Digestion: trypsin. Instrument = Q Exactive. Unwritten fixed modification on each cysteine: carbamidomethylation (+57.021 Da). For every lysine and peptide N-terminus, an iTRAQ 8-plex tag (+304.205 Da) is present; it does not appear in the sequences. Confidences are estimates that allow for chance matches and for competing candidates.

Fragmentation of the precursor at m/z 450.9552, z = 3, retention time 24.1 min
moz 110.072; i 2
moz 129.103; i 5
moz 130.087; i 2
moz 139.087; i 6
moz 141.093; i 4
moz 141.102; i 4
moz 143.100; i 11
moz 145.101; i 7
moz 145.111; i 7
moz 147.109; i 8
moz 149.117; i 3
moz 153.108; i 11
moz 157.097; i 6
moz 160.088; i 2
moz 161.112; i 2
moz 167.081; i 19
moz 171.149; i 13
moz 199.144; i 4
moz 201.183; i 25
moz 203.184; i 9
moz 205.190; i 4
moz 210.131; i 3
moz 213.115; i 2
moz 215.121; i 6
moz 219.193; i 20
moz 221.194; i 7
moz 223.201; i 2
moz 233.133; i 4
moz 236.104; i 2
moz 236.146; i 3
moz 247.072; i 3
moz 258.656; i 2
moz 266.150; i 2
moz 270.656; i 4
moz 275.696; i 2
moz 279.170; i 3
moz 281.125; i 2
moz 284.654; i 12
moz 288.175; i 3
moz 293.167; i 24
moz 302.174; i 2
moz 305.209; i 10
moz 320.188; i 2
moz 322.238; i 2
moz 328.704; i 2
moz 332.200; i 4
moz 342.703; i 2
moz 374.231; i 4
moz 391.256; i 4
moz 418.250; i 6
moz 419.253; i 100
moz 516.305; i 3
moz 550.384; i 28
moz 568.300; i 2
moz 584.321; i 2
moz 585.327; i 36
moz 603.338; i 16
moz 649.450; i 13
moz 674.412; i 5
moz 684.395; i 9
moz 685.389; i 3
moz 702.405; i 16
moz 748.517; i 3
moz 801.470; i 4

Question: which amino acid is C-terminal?
Lysine, K.

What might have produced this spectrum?
NPSVVVK
Confidence: 0.98

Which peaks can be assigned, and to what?
* 171.149 = VV-CO internal
* 199.144 = VV internal
* 275.696 = y2 2+
* 305.209 = cleaved tag
* 391.256 = a1
* 419.253 = b1
* 516.305 = b2
* 550.384 = y2
* 585.327 = b3-H2O
* 603.338 = b3
* 649.450 = y3
* 674.412 = a4
* 684.395 = b4-H2O
* 702.405 = b4
* 748.517 = y4
* 801.470 = b5

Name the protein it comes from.
Collagen alpha-3(VI) chain (COL6A3, P12111), residues 1150 to 1156.

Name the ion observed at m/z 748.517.
m/z 748.517 corresponds to y4, i.e. the last 4 residues (VVVK), charge 1+.